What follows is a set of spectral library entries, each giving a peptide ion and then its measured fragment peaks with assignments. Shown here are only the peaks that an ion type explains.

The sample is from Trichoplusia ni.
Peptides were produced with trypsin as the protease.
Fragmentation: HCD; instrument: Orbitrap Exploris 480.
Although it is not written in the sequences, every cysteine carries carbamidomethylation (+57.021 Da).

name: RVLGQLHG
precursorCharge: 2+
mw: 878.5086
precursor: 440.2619
productMz: [195.089,213.099,223.157,242.151,251.152,277.676,326.185,369.263,402.747,426.284,431.258,431.751,526.350,537.317,554.345,639.434,650.402,667.430]
I: [44,550,27,35,26,31,45,35,74,77,32,35,109,61,554,1000,65,692]
ion: ["y2-H2O","y2","internal-LH-CO","internal-QL","internal-LH","b5++","y3","b3","b7++","b4","p-H2O++","p-NH3++","a5","b5-NH3","b5","a6","b6-NH3","b6"]
Confidence: 0.99

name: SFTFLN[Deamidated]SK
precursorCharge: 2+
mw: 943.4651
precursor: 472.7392
productMz: [120.082,129.103,130.087,147.114,207.114,216.136,221.130,231.114,234.146,235.109,249.125,318.147,331.164,349.175,376.188,444.248,462.258,477.237,609.328,692.364,710.377]
I: [319,114,39,71,1000,39,129,37,299,146,149,23,36,117,37,24,121,24,147,38,291]
ion: ["immonium F","y1-H2O","y1-NH3","y1","a2","y2-H2O","internal-FT-CO","internal-FT-H2O","y2","b2","internal-FT","b3-H2O","y3-H2O","y3","internal-FLN[Deamidated]","y4-H2O","y4","internal-TFLN[Deamidated]","y5","y6-H2O","y6"]
Confidence: 0.99